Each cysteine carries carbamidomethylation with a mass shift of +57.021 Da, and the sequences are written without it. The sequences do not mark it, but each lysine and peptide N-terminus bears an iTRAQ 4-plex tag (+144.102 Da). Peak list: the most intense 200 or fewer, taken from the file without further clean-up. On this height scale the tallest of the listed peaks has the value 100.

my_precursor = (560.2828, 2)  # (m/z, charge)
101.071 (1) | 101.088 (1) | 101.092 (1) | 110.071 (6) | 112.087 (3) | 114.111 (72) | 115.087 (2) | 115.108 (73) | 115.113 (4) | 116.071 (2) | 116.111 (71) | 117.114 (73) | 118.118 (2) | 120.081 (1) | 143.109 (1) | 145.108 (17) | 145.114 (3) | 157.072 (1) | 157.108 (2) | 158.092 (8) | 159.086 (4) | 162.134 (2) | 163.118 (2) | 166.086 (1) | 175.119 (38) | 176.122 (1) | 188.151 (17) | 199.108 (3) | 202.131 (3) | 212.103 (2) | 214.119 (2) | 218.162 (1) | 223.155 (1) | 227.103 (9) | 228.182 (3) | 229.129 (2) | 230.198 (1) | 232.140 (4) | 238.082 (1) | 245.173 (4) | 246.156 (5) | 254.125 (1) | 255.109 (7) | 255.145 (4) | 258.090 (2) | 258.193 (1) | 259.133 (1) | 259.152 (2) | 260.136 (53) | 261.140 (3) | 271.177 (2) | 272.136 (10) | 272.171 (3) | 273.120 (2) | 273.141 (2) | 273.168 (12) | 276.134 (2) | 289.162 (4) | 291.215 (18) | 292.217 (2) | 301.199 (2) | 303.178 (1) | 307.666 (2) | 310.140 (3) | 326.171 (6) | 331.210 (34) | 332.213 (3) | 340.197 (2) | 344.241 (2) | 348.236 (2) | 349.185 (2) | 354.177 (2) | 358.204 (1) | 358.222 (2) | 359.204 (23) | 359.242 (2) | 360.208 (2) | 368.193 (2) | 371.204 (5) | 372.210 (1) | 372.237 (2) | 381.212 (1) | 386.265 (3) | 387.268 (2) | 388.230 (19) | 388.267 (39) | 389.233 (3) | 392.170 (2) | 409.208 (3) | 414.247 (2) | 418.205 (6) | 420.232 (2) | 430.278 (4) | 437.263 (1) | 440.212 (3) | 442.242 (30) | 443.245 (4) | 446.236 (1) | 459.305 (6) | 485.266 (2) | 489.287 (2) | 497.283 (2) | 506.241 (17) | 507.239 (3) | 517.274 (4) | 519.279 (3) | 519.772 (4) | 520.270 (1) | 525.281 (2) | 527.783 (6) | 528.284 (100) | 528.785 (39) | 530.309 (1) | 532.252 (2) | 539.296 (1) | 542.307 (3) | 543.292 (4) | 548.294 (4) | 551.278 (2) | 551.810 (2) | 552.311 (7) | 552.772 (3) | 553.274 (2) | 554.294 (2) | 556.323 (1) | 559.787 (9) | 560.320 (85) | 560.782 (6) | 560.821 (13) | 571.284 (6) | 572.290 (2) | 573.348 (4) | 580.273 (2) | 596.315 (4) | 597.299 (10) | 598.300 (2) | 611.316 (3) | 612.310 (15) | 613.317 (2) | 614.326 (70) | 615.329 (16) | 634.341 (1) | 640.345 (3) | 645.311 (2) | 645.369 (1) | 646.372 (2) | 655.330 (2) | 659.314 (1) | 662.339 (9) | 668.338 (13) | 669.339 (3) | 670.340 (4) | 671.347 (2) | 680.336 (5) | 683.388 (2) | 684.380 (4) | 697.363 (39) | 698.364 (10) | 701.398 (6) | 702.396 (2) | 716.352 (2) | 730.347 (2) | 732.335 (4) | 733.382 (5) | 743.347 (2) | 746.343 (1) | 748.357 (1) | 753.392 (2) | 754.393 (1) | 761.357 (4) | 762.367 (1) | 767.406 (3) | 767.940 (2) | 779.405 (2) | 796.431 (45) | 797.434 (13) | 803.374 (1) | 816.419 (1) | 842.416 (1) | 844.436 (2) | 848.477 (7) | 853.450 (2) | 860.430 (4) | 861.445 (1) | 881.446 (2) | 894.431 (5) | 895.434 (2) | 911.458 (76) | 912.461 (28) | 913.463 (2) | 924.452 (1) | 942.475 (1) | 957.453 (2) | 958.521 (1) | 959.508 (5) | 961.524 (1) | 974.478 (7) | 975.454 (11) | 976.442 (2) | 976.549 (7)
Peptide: DVM[Oxidation]PEVNR
Reliability: confident, 99%
Could also be: none
Chemical formula: C43[13C]3H78N13[15N]O16S
Calculated mass: 1118.5512 Da
Mass error: -0.1 ppm
Matched intensity: 59%
Cleavages seen: 7 of 7
Observed mass: 1118.551 Da
Order taken from the database: none
Identified fragments: precursor-CH4SO++ at 528.284, reporter ion at 117.114, reporter ion at 115.108, reporter ion at 114.111, reporter ion at 116.111, y(5) at 614.326, b(1) at 260.136, y(7)-CH4SO at 796.431, y(6)-CH4SO at 697.363, precursor-CH4SO++ M+1 at 528.785, y(1) at 175.119, a(2) at 331.210, b(3)-CH4SO at 442.242, b(2) at 359.204, y(3) at 388.230, b(3) at 506.241, cleaved tag at 145.108, y(5) M+1 at 615.329, b(5)-CH4SO at 668.338, y(7)-CH4SO M+1 at 797.434, y(5)-NH3 at 597.299, y(6)-CH4SO M+1 at 698.364, y(2)-NH3 at 272.136, y(1)-NH3 at 158.092, PEV internal at 326.171, y(3)-NH3 at 371.204, y(6) at 761.357, b(5) at 732.335, b(3)-CH4SO M+1 at 443.245, y(7) at 860.430, y(5)-H2O at 596.315, a(1) at 232.140, y(2) at 289.162, reporter ion at 115.113, y(4) at 517.274, b(5)-CH4SO M+1 at 669.339, R-NH3 immonium at 112.087, PEVN internal at 440.212, b(6)-CH4SO at 767.406, a(2) M+1 at 332.213, y(3) M+1 at 389.233, b(1) M+1 at 261.140, y(5)-NH3 M+1 at 598.300, y(2)-NH3 M+1 at 273.141, y(5)++ at 307.666, reporter ion M+1 at 118.118, y(6)-H2O at 743.347, b(2) M+1 at 360.208, b(7)-CH4SO at 881.446, precursor-H2O++ at 551.278, y(1)-H2O at 157.108, y(1) M+1 at 176.122, y(3)-NH3 M+1 at 372.210, b(4)-CH4SO at 539.296, y(6) M+1 at 762.367, y(7)-H2O at 842.416

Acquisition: The material is from Mus musculus. Experimental condition: material: sperm; itraq mix: Cmtm4 knockout and wild type. The enzyme used for digestion was trypsin. The instrument used was Q Exactive.